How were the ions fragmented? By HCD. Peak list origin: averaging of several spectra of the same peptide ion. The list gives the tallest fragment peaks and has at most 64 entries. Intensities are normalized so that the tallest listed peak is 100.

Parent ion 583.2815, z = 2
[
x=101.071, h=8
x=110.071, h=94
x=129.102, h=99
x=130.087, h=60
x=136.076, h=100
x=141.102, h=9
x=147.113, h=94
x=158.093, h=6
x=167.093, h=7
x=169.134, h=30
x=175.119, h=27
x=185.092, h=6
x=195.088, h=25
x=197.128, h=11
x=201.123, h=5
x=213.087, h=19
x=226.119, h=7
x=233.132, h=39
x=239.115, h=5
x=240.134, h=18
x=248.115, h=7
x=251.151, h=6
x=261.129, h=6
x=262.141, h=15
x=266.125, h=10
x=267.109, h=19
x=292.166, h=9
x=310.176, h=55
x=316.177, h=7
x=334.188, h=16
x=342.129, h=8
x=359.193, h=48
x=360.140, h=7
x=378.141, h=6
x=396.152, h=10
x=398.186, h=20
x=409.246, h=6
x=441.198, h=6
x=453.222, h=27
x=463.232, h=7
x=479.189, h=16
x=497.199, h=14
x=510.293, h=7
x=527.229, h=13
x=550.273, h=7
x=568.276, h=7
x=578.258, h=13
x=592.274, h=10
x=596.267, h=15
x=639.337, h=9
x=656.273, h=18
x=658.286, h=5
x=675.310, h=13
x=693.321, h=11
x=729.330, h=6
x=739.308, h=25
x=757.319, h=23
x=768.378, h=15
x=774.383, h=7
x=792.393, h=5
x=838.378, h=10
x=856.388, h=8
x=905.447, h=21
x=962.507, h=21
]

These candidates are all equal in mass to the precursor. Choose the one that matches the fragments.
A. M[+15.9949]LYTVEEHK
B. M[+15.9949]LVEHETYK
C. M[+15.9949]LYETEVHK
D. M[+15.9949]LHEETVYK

Result: D, M[+15.9949]LHEETVYK. b and y ions matched in the spectrum: 4 for A, 6 for B, 4 for C and 13 for D.

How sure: 99%
Peaks accounted for:
- 147.113: y1
- 310.176: y2
- 409.246: y3
- 510.293: y4
- 639.337: y5
- 768.378: y6
- 453.222: y7 2+
- 261.129: b2
- 398.186: b3
- 527.229: b4
- 656.273: b5
- 757.319: b6
- 856.388: b7
- 129.102: y1-H2O
- 130.087: y1-NH3
- 292.166: y2-H2O
- 197.128: b2-CH4SO
- 334.188: b3-CH4SO
- 463.232: b4-CH4SO
- 592.274: b5-CH4SO
- 693.321: b6-CH4SO
- 739.308: b6-H2O
- 792.393: b7-CH4SO
- 838.378: b7-H2O
- 233.132: a2
- 729.330: a6
- 201.123: int(TV)
- 239.115: int(HE-CO)
- 251.151: int(LH)
- 267.109: int(HE)
- 342.129: int(EET-H2O)
- 360.140: int(EET)
- 378.141: int(HEE-H2O)
- 396.152: int(HEE)
- 497.199: int(HEET)
- 110.071: immonium H
- 136.076: immonium Y